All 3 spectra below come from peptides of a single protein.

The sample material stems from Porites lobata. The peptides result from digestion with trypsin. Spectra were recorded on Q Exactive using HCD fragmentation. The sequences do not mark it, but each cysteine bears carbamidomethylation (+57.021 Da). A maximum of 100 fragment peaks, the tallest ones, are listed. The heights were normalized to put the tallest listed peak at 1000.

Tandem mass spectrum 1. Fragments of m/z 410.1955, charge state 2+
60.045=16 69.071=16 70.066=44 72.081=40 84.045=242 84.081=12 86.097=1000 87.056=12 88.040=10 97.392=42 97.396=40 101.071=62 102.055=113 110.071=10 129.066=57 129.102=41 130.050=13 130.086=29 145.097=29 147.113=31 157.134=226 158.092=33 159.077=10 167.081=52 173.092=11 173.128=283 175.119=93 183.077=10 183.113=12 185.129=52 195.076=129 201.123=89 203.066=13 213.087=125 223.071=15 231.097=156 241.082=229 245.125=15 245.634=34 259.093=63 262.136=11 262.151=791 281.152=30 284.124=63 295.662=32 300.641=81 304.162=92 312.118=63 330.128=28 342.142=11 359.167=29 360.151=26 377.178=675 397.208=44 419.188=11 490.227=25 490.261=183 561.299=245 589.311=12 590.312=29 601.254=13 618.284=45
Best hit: EEAIDSR 98%
Fragment annotation:
imm L/I 86.097
y2 262.151
y3 377.178
y5 561.299
imm E-H2O 84.045
b2-H2O 241.082
internal-AI-CO 157.134
y4 490.261
a2 231.097
a1 102.055
y1 175.119
b2 259.093
b3-H2O 312.118
internal-AI 185.129
y4^2 245.634
y1-NH3 158.092
y5^2 281.152
y3-H2O 359.167
b3 330.128
y3-NH3 360.151
imm S 60.045
y2-NH3 245.125
internal-DS 203.066
imm D 88.040

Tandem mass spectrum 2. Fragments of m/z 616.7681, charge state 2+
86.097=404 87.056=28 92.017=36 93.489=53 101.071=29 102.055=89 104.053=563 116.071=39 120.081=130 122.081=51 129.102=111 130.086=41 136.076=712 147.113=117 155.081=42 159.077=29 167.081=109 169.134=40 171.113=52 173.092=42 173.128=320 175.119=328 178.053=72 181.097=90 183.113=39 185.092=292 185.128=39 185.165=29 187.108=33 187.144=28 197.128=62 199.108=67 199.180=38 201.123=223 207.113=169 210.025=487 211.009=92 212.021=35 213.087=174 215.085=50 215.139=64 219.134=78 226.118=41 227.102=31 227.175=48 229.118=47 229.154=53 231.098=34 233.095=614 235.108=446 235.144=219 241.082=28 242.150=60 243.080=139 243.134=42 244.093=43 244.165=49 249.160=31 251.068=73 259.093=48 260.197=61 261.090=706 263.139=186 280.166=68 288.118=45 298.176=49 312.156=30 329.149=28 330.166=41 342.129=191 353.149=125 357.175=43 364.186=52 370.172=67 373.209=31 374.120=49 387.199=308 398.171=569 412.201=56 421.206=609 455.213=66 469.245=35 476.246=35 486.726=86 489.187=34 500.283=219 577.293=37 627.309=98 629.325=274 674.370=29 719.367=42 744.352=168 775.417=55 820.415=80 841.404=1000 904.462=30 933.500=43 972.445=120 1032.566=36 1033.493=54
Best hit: EMMPDELPDR 99%
Fragment annotation:
y7 841.404
b2 261.090
a2 233.095
y7^2 421.206
imm M 104.053
imm L/I 86.097
y1 175.119
y3 387.199
internal-PD-CO 185.092
y5 629.325
y4 500.283
internal-PDE 342.129
internal-PD 213.087
y6 744.352
b2-H2O 243.080
y8 972.445
a1 102.055
y8^2 486.726
y3-NH3 370.172
internal-PDEL 455.213
internal-EL-CO 215.139
y7-H2O^2 412.201
b3-H2O 374.120
internal-EL 243.134
b4 489.187

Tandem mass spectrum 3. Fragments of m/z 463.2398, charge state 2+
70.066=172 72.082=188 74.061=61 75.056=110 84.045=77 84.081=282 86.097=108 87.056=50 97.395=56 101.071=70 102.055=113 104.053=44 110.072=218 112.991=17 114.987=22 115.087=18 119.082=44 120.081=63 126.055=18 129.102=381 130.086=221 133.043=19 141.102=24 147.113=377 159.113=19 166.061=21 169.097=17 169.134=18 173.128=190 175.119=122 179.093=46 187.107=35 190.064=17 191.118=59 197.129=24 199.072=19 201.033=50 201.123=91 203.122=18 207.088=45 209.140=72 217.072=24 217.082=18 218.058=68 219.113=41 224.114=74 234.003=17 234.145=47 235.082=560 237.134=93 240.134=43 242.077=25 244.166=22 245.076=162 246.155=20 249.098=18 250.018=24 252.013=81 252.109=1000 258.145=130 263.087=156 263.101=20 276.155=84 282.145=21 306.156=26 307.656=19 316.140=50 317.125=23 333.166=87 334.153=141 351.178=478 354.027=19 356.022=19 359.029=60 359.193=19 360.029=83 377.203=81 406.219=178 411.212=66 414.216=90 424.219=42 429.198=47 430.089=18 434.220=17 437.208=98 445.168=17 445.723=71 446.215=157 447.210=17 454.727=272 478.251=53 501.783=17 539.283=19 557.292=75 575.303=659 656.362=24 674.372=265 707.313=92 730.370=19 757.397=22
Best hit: NHVPTTEK 99%
Fragment annotation:
b2 252.109
y5 575.303
b2-NH3 235.082
b3 351.178
y1-H2O 129.102
y1 147.113
imm K-NH3 84.081
precursor-NH3^2 454.727
y6 674.372
y1-NH3 130.086
imm H 110.072
imm V 72.082
y7^2 406.219
imm P 70.066
b3-NH3 334.153
y2-H2O 258.145
imm E 102.055
internal-HV 237.134
b3-H2O 333.166
y2 276.155
y3 377.203
imm E-H2O 84.045
y5-H2O 557.292
a2 224.114
internal-HV-CO 209.140
imm T 74.061
y4 478.251
a1 87.056
internal-PTTE 429.198
y6-H2O 656.362
internal-VP 197.129
y3-H2O 359.193
internal-VP-CO 169.134

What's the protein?
Thypedin (PLOB_00027377, A0ABN8NT82).

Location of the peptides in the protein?
EEAIDSR (154-160), NHVPTTEK (214-221), EMMPDELPDR (269-278).

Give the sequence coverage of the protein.
25 of 503 residues, which is 5%.